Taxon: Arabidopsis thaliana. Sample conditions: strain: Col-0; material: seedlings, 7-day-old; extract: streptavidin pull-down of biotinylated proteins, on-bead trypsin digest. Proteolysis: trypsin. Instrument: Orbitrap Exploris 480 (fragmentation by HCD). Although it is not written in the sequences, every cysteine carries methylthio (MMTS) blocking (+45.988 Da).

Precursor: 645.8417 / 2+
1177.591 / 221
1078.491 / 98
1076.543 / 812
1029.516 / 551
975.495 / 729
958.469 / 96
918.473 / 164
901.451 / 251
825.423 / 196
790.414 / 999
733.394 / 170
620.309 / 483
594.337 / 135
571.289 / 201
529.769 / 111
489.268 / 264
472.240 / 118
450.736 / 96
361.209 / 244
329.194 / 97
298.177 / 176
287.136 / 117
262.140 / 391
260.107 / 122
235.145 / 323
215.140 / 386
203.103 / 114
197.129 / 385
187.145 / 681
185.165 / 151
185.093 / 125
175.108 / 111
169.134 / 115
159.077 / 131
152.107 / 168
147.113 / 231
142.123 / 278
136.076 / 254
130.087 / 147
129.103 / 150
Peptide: LTTGQGLMQVDK, probability 99%
PTMs: none
Calculated mass: 1289.6649 Da
Precursor error: +3.0 ppm
Observed mass: 1289.669 Da
Order taken from the database: none
Peak labels: 147.113 = y1+; 262.140 = y2+; 361.209 = y3+; 489.268 = y4+; 620.309 = y5+; 733.394 = y6+; 790.414 = y7+; 918.473 = y8+; 975.495 = y9+; 1076.543 = y10+; 1177.591 = y11+; 215.140 = b2+; 129.103 = y1-H2O+; 130.087 = y1-NH3+; 472.240 = y4-NH3+; 901.451 = y8-NH3+; 450.736 = y8-H2O++; 958.469 = y9-NH3+; 529.769 = y10-H2O++; 197.129 = b2-H2O+; 298.177 = b3-H2O+; 187.145 = a2+; 159.077 = internal-TG; 175.108 = internal-TT-CO; 185.093 = internal-TT-H2O; 203.103 = internal-TT; 260.107 = internal-MQ; 287.136 = internal-TGQ